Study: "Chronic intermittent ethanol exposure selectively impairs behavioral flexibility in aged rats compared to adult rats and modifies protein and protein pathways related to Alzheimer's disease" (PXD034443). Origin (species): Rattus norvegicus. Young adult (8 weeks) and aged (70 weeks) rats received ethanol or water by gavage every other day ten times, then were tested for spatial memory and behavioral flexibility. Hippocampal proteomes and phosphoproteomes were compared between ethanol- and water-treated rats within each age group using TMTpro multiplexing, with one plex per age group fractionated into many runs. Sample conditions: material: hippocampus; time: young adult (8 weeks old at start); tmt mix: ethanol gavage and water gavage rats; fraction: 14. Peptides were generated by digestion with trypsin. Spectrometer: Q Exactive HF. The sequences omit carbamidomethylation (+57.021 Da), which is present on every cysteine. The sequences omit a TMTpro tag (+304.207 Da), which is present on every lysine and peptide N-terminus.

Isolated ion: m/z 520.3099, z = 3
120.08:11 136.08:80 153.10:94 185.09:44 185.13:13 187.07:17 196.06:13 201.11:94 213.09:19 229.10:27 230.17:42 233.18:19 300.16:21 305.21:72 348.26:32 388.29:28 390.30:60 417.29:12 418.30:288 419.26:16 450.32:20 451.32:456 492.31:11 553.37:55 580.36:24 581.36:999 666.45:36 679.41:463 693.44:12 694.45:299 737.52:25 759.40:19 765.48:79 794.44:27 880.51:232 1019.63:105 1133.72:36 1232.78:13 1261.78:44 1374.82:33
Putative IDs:
1. LYLADPMK [99%]
Chemical formula: C60[13C]14H121N11[15N]4O18S | Calculated monoisotopic mass: 1557.9086 Da | Precursor error: -0.5 ppm | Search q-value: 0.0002 | Protein match: Signal recognition particle 9 kDa protein (Srp9, A6JGK9) | Species: Rattus norvegicus | Precursor neutral mass: 1557.908 Da
Assigned peaks:
451.32: y1
679.41: y3
794.44: y4
418.30: b1
581.36: b2
694.45: b3
765.48: b4
880.51: b5
390.30: a1
553.37: a2
666.45: a3
185.09: int DP-CO
185.13: int LA
187.07: int AD
201.11: int PM-CO
213.09: int DP
229.10: int PM
300.16: int LAD
136.08: imm Y
305.21: tag ion